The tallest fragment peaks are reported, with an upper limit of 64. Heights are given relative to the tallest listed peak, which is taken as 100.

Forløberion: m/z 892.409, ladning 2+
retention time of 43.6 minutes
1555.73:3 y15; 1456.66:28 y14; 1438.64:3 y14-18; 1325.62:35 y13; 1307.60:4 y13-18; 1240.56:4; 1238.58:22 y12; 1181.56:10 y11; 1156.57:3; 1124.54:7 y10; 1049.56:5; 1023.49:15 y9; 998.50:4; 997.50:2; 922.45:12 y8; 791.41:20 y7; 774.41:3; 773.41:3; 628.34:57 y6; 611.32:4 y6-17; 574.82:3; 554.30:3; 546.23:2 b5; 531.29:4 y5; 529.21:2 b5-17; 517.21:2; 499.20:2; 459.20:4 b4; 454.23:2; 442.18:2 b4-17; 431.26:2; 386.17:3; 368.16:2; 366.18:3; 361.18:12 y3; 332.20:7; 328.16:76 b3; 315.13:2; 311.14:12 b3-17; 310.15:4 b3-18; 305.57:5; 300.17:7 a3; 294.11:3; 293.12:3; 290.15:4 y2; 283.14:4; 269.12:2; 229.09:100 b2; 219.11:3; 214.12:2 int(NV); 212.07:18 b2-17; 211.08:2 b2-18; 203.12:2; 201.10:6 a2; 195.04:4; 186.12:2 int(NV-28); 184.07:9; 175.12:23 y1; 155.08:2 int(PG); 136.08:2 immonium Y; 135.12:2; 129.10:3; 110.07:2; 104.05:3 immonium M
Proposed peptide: NNVMSGGTTMYPGIADR
Certainty: 0.99
Runners-up: none
Modified residues: none
Formula: C73H118N22O26S2
Calculated monoisotopic mass: 1782.8029 Da
Matched intensity: 84%
Bond coverage: 14 of 16
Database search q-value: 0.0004
Organism: Mus musculus
Neutral mass: 1782.803 Da
Peptide ends: one end was not made by the enzyme

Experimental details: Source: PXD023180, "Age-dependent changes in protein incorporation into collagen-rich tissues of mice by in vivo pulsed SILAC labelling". In terms of species, the sample is from Mus musculus. Conditions of this sample: treatment: pulsed SILAC heavy lysine diet. The digesting enzyme was trypsin. These are HCD spectra.